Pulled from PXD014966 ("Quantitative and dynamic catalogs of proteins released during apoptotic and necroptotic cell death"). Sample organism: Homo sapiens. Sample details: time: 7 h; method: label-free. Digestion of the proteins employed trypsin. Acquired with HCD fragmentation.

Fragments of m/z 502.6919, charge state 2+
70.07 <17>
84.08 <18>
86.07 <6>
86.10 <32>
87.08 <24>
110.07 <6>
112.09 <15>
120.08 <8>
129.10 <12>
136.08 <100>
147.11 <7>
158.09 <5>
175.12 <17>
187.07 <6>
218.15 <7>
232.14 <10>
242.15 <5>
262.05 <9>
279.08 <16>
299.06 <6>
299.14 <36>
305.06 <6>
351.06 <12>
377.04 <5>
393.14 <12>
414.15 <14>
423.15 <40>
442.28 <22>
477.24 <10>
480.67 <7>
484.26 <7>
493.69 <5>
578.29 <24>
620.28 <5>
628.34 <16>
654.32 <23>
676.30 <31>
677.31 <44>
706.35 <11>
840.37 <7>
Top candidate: ADHGEPIGR with an iron(III) ion in place of three protons (+52.911 Da) (unlocalised)
Probability: 0.70
Other possibilities: n/a
Annotated peaks: 175.12 -> y1 +R | 232.14 -> y2 +G | 442.28 -> y4 +PI | 628.34 -> y6 +GE | 377.04 -> b3 +AD(fe)H | 158.09 -> y1-NH3 | 493.69 -> precursor-H2O++ | 70.07 -> imm(P) | 86.10 -> imm(L/I) | 110.07 -> imm(H) | 112.09 -> imm(R-NH3)